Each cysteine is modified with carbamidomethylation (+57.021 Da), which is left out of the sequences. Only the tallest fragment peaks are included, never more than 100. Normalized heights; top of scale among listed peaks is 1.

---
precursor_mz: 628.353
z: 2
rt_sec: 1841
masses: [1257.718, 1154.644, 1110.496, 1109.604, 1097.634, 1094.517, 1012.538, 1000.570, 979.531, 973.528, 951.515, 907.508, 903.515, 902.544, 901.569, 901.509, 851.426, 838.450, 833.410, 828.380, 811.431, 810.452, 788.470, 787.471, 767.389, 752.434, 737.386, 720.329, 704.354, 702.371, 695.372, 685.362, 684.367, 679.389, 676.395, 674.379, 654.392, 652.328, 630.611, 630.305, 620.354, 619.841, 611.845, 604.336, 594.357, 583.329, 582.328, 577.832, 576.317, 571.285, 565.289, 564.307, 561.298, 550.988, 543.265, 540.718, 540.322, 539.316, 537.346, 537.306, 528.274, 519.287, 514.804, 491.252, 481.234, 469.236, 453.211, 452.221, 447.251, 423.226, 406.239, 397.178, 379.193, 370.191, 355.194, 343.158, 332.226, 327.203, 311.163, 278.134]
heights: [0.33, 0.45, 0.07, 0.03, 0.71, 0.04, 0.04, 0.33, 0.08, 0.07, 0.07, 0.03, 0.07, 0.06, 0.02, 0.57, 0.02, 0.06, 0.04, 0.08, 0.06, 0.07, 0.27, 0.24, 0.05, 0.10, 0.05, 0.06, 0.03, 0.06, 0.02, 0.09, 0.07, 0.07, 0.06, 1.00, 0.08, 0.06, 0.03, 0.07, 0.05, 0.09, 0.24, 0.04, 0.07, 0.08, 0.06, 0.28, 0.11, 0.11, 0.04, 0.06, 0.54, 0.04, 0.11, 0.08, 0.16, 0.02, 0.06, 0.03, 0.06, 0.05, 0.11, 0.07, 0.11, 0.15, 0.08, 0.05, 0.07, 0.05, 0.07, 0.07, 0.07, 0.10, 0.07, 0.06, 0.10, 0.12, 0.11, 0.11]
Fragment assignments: y3 332.226, y4 447.251, y5 561.298, y6 674.379, y7 787.471, y8 901.509, y9 1000.570, y10 1097.634, y11 1154.644, y11²⁺ 577.832, b4 355.194, b5 469.236, b6 582.328, b11 1109.604, y10-H2O²⁺ 540.322, b5-NH3 452.221, b6-H2O 564.307, b6-NH3 565.289, a4 327.203, prec-NH3²⁺ 619.841, int. LND 343.158
Rank 1: TGPVNILNDGKK
Probability: 99%
Monoisotopic mass: 1254.6932 Da; Backbone bonds with an ion: 10 of 11; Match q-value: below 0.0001; Protein: Hypothetical lipoprotein (Fjoh_4978, A5F9Z8); Taxon: Flavobacterium johnsoniae; Order not fixed by the main ion series: G10-K11

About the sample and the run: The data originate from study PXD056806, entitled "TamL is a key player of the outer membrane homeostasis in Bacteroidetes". In terms of species, the sample is from Flavobacterium johnsoniae. Conditions of this sample: medium: CYE medium. Protease: trypsin. Acquisition was done on timsTOF Pro.